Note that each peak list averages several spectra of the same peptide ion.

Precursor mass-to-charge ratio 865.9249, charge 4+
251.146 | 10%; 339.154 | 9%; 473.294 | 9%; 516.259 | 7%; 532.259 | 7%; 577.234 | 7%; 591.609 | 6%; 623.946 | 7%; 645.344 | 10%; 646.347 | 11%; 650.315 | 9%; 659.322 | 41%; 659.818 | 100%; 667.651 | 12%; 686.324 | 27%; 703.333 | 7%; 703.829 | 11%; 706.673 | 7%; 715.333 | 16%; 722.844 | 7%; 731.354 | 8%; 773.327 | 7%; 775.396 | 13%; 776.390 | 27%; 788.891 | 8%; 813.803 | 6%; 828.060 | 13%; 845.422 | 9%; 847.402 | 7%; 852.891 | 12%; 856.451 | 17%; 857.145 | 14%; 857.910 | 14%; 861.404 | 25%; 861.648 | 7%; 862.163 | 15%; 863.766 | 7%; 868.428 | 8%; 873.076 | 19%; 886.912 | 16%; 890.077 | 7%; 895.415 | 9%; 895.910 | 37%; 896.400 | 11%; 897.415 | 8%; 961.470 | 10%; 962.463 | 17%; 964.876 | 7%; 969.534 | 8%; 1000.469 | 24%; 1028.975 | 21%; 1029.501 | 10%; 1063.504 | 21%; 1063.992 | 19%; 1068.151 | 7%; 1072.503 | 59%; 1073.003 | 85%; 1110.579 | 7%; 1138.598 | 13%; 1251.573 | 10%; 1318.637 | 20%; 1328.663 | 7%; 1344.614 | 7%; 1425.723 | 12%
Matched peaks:
- y4, 473.294
- y7 +MNG, 775.396
- y8 +W, 961.470
- y12++, 659.322
- y14++ +GS, 731.354
- b2 +LH, 251.146
- b6, 773.327
- b16++, 895.415
- b18++ +PL, 1000.469
- b19++ +G, 1028.975
- b19+++, 686.324
- b20++ +S, 1072.503
- b20+++, 715.333
- y12-H2O++, 650.315
- y14-NH3++, 722.844
- b16-NH3++, 886.912
- b20-H2O++, 1063.504
- b20-NH3++, 1063.992
- parent-H2O++++, 861.404
- parent-NH3++++, 861.648
- b20++ isotope, 1073.003
Top hit: LHSFC(+57.02)QSTGVHLTAYSPLGSPGTTWMNGNVLK
Probability correct: 0.90
PTMs: carbamidomethylation on C5 | Calculated monoisotopic mass: 3459.6704 Da | Matched intensity: 44% | Cleavages seen: 9 of 31

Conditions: Taxon: Zea mays. Tandem mass spectra were obtained by CID.